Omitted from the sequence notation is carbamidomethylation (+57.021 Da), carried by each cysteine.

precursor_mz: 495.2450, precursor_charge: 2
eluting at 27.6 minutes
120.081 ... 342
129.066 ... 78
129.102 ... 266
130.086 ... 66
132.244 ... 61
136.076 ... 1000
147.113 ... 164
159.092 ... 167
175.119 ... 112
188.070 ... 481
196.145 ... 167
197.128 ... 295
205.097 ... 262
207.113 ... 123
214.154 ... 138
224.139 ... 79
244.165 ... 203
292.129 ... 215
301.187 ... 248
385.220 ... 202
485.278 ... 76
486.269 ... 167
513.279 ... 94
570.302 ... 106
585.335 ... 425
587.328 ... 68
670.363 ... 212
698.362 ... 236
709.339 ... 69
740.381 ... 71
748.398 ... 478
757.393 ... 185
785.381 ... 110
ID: RLDQGQSW, near certain, 99%
Modified residues: none
Calculated monoisotopic mass: 988.4726 Da
Bond coverage: 5 of 7
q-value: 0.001
Protein: Thaumatin-like protein (E3SU11)
Position in protein: 48-55
Precursor neutral mass: 988.475 Da
Peaks accounted for: 205.097 (y1) | 698.362 (b6) | 292.129 (y2) | 670.363 (a6) | 385.220 (b3) | 757.393 (a7) | 159.092 (immonium W) | 785.381 (b7) | 570.302 (b5) | 513.279 (b4)

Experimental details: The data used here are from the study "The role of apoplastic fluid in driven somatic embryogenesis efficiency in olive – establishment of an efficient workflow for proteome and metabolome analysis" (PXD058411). The sample was prepared from Olea europaea subsp. europaea. The sample: strain: cultivar Galega vulgar, embryogenic line; material: conditioned culture medium (secretome). Enzyme used for proteolysis: trypsin. Instrument = Orbitrap Exploris 240.